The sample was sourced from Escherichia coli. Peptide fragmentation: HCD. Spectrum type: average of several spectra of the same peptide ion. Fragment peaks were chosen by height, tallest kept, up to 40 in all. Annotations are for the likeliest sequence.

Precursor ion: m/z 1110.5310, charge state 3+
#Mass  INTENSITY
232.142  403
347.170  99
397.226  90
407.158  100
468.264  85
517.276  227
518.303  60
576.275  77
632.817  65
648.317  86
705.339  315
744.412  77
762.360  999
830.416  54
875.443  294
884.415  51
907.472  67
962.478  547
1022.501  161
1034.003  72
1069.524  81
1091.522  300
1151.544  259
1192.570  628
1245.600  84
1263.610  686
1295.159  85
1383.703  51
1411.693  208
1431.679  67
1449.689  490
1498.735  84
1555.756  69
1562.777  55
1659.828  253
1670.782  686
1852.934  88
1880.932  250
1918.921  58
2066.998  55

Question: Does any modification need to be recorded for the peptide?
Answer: No reportable modification.

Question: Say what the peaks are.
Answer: 232.142 y2, 347.170 y3, 517.276 y5, 648.317 y6, 705.339 y7, 762.360 y8, 875.443 y9, 962.478 y10, 1091.522 y11, 1192.570 y12, 1263.610 y13, 1449.689 y14, 1562.777 y15, 1659.828 y16, 830.416 y16 2+, 1918.921 y19, 744.412 b6, 907.472 b7, 1022.501 b8, 1151.544 b9, 576.275 b9 2+, 632.817 b10 2+, 1411.693 b11, 1498.735 b12, 1555.756 b13, 1670.782 b14, 884.415 b15 2+, 1880.932 b16, 2066.998 b17, 1034.003 b17 2+, 1069.524 b18 2+, 1245.600 y13-H2O, 1431.679 y14-H2O, 1383.703 a11, 1852.934 a16, 397.226 internal-PIW, 407.158 internal-FSGD, 468.264 internal-PIWA

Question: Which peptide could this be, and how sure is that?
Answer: {"FLRTPEYDELFSGDPIWATESIGGMGLDGR": "99%"}

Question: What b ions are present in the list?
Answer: b6, b7, b8, b9, b10, b11, b12, b13, b14, b15, b16, b17 and b18.

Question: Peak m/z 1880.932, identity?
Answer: You are looking at b16 at m/z 1880.932, which corresponds to the first 16 residues (FLRTPEYDELFSGDPI), charge 1+.

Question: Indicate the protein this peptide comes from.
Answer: Formate acetyltransferase 1 (pflB, P09373), residues 318 to 347.